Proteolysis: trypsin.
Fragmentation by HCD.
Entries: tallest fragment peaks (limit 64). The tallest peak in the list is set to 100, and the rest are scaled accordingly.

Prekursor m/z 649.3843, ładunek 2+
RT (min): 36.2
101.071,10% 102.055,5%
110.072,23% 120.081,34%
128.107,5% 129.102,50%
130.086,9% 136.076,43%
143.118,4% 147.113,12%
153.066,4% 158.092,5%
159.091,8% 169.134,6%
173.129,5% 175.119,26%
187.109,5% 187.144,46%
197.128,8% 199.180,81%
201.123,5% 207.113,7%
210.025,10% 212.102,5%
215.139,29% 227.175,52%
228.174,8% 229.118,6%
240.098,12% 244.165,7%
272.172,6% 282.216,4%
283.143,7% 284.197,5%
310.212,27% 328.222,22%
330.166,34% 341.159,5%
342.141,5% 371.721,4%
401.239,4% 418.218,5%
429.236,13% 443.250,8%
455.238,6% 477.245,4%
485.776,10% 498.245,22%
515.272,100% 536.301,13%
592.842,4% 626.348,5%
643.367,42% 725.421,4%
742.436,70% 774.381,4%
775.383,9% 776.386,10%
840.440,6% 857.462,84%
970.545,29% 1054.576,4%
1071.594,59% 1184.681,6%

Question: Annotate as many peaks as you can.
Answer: 175.119 -> y1 +R, 418.218 -> y3 +GW, 515.272 -> y4 +P, 643.367 -> y5 +K, 742.436 -> y6 +V, 371.721 -> y6++, 857.462 -> y7 +D, 429.236 -> y7++, 970.545 -> y8 +I, 485.776 -> y8++, 1071.594 -> y9 +T, 536.301 -> y9++, 1184.681 -> y10 +L, 592.842 -> y10++, 227.175 -> b2 +IL, 328.222 -> b3 +T, 158.092 -> y1-NH3, 498.245 -> y4-NH3, 840.440 -> y7-NH3, 1054.576 -> y9-NH3, 310.212 -> b3-H2O, 199.180 -> a2, 187.144 -> int(LT-CO), 197.128 -> int(LT-H2O), 201.123 -> int(ID-CO), 215.139 -> int(LT), 229.118 -> int(ID), 330.166 -> int(TID), 341.159 -> int(PGW), 443.250 -> int(LTID), 159.091 -> immonium W

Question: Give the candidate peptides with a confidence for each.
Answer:
1. ILTIDVKPGWR (prob. 0.99)

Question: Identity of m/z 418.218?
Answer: The peak at m/z 418.218 comes from y3, that is, the last 3 residues (GWR), charge 1+.